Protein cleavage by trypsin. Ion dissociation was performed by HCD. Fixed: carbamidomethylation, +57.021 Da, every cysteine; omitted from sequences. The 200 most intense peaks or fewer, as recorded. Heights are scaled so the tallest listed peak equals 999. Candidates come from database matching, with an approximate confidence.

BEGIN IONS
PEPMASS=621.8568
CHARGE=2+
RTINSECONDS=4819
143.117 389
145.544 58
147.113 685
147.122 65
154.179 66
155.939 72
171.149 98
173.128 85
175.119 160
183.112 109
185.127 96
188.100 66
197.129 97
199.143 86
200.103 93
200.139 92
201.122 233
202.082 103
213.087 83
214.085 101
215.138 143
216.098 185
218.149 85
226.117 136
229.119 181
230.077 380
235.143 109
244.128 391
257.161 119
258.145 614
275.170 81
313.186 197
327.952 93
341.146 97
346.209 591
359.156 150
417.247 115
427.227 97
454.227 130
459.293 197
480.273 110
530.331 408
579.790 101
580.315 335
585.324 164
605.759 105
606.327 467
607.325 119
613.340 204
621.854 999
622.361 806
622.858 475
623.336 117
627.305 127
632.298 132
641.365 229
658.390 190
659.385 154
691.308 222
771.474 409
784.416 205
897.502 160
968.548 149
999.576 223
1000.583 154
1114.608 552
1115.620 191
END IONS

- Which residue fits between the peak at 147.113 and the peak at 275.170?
  The peaks are 128.057 apart, matching glutamine (Q) with residue mass 128.059.

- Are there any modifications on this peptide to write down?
  The answer is no.

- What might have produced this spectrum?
  KDDLIQALAQK, very strong

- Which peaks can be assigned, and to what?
  621.854: prec++
622.361: prec++ isotope
147.113: y1
258.145: y2-NH3
346.209: y3
1114.608: y10
622.858: prec++ 2nd isotope
771.474: y7
530.331: y5
244.128: b2
201.122: int. DL-CO
641.365: y6-NH3
999.576: y9
784.416: b7
613.340: prec-NH3++
313.186: int. IQA
459.293: y4
1115.620: y10 isotope
658.390: y6
229.119: int. DL
585.324: b5
897.502: b8
1000.583: y9 isotope
359.156: b3
968.548: b9
226.117: b2-H2O
454.227: b4-H2O
257.161: y2-H2O
341.146: b3-H2O
185.127: int. AL
200.103: int. QA
275.170: y2

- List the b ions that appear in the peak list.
  b2, b3, b5, b7, b8 and b9.

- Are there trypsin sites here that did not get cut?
  Missed cleavage count: 1; located after K1.

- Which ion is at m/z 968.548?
  For m/z 968.548, the assignment is b9: the first 9 residues (KDDLIQALA), charge 1+.